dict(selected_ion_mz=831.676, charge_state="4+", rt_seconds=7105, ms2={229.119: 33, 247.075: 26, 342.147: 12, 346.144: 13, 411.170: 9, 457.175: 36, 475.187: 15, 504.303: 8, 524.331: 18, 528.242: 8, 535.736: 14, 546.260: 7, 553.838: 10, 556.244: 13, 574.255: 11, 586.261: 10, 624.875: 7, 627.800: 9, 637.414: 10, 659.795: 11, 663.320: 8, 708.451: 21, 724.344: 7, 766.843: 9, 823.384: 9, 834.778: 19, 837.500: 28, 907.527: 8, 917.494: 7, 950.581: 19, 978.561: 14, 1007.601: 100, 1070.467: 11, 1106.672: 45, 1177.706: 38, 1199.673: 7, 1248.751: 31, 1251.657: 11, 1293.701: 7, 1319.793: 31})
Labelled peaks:
524.331  y4
637.414  y5 +L
708.451  y6 +A
837.500  y7 +E
950.581  y8 +L
1007.601  y9 +G
504.303  y9 2+
1106.672  y10 +V
553.838  y10 2+
1177.706  y11 +A
1248.751  y12 +A
624.875  y12 2+
1319.793  y13 +A
1251.657  y26 2+
834.778  y26 3+
917.494  y28 3+ +FT
229.119  b2 +EV
475.187  b4 +MD
574.255  b5 +V
342.147  b3-H2O
457.175  b4-H2O
556.244  b5-H2O
546.260  a5
247.075  int MD
346.144  int VMD
Match: EVMDVFTPGSHGSTFGGNALAAAVGLEALHVIR
Match confidence: probable, 90%
Formula: C147H231N41O45S | From protein: ornithine aminotransferase (rocD, A0A3G8MA95) | Position in protein: 266-298

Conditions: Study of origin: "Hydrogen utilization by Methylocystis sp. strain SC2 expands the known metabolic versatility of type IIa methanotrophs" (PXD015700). Sample: Methylocystis hydrogenophila. Conditions of this sample: strain: SC2; material: cells. Protein digestion was performed with trypsin. MS instrument: Q Exactive.